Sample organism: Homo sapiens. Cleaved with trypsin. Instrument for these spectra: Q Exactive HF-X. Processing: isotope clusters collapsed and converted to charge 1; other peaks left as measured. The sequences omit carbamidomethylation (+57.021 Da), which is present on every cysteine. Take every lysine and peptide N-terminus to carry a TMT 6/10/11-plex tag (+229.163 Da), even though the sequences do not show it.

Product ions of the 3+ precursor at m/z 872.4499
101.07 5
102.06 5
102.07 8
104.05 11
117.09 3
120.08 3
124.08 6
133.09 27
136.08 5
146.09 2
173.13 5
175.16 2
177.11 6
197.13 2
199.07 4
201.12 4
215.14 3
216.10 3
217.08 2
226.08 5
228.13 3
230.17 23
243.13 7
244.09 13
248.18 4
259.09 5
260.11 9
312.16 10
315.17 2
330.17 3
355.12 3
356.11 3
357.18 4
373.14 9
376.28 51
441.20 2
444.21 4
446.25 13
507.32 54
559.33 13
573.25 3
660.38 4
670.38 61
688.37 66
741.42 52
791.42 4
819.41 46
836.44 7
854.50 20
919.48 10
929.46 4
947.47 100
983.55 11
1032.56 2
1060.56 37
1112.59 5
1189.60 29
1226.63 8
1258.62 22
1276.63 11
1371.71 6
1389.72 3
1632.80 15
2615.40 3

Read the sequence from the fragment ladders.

The neutral mass is 2614.328 Da for the 3+ precursor at m/z 872.4499.

y series | from C-terminus | start H2O + H+ (19.018):
y1 376.28: +357.26 = K(+229.16)
y2 507.32: +131.04 = M
y3 670.38: +163.06 = Y
y4 741.42: +71.04 = A
y5 854.50: +113.08 = L/I
y6 983.55: +129.05 = E
y7 1112.59: +129.04 = E
y8 1226.63: +114.04 = N
From the final y ion to the whole peptide (MH+): 1388.71 = residues not identified by this step

From the N-terminus, the b series, with one proton (1.007) as its origin:
b2 446.25: +445.24 = a gap (could be D + T, or E + S, after taking off the terminal +229.16, in either order)
b3 559.33: +113.08 = L/I
b4 688.37: +129.04 = E
b5 819.41: +131.04 = M
b6 947.47: +128.06 = Q
b7 1060.56: +113.09 = L/I
b8 1189.60: +129.04 = E
b9 1276.63: +87.03 = S
b10 1389.72: +113.09 = L/I
b12 1632.80: +243.08 = a gap (could be D + Q, or E + N, in either order)

Sequence with mass gaps: [gap 445.24]LEMQLESLNEELAYMK. Read L as L or I.

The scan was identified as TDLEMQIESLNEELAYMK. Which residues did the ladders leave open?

[+229.1629]-TD accounts for the 445.24 gap (calc. 445.238).
Peptide mass: 2614.328 Da (calculated).

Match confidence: very strong
Peak assignments:
b(6) 947.47
b(4) 688.37
y(3) 670.38
y(2) 507.32
y(4) 741.42
y(1) 376.28
b(5) 819.41
b(7) 1060.56
b(8) 1189.60
cleaved tag 230.17
b(9)-H2O 1258.62
y(5) 854.50
b(12) 1632.80
b(2) 446.25
b(3) 559.33
int(NE) 244.09
M immonium 104.05
y(6) 983.55
b(9) 1276.63
int(IES-H2O) 312.16
a(6) 919.48
int(NEE) 373.14
int(MQ) 260.11
y(8) 1226.63
int(LE) 243.13
b(10)-H2O 1371.71
y(7) 1112.59
int(EE) 259.09
E immonium 102.06
int(NE-H2O) 226.08
Y immonium 136.08
Q immonium 101.07
int(SL-CO) 173.13
int(ES-H2O) 199.07
int(ESLN) 444.21
b(6)-H2O 929.46
int(LNE) 357.18
int(SL) 201.12
a(5) 791.42
a(4) 660.38
int(NE-CO) 216.10
int(LN) 228.13
int(LE-CO) 215.14
int(IES) 330.17
int(NEE-H2O) 355.12
b(10) 1389.72
int(ES) 217.08
int(SLN) 315.17
a(7) 1032.56